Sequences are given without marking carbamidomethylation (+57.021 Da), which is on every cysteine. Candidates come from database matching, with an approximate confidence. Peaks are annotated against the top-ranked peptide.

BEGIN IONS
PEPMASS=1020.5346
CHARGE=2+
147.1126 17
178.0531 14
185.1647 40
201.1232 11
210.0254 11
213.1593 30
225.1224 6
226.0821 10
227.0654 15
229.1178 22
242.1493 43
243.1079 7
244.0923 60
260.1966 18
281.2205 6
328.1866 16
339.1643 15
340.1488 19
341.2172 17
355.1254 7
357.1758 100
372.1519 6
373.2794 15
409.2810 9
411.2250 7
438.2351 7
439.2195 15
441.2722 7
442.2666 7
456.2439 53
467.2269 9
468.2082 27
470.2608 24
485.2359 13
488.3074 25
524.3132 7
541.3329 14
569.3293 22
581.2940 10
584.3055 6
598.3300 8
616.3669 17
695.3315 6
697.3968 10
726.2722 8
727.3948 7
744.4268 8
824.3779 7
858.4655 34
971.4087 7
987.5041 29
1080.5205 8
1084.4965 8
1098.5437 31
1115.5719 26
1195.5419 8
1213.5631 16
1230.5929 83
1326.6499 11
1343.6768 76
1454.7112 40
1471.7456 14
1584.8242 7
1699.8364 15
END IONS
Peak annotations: y1 +K 147.1126, y2 +L 260.1966, y3 +L 373.2794, y4 +D 488.3074, y5 +Q 616.3669, y6 +Q 744.4268, y7 +N 858.4655, y8 +E 987.5041, y9 +Q 1115.5719, y10 +D 1230.5929, y11 +L 1343.6768, y12 +Q 1471.7456, y13 +L 1584.8242, y14 +D 1699.8364, b2 +VL 213.1593, b3 +Q 341.2172, b4 +D 456.2439, b5 +L 569.3293, y6-NH3 727.3948, y9-NH3 1098.5437, y10-NH3 1213.5631, y11-NH3 1326.6499, y12-NH3 1454.7112, b4-H2O 438.2351, b4-NH3 439.2195, a2 185.1647, a5 541.3329, DL-CO internal 201.1232, DL internal 229.1178, LQ internal 242.1493, NQ internal 243.1079, QD internal 244.0923, LQD internal 357.1758, QEN internal 372.1519, LQDL internal 470.2608, QDLQ internal 485.2359
ID: VLQDLQLDQENQQDLLK, 0.99
Modifications: none
Elemental formula: C87H146N24O32
Calculated mass: 2039.0535 Da
Precursor mass error: +0.6 ppm
Share of listed intensity explained: 78%
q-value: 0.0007
Protein: Leucine zipper transcription factor-like protein 1 (Lztfl1, Q9JHQ5)
Taxon: Mus musculus
Order taken from the database: V1-L2

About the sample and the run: Source species: Mus musculus. Experimental condition: strain: C57BL/6J; material: testis; time: 8 weeks of age; extract: calmodulin immunoprecipitation eluate. Protease used: trypsin. Measurements were performed with Q Exactive HF as the instrument. Fragment peaks have been charge-reduced to 1+ wherever their charge could be determined.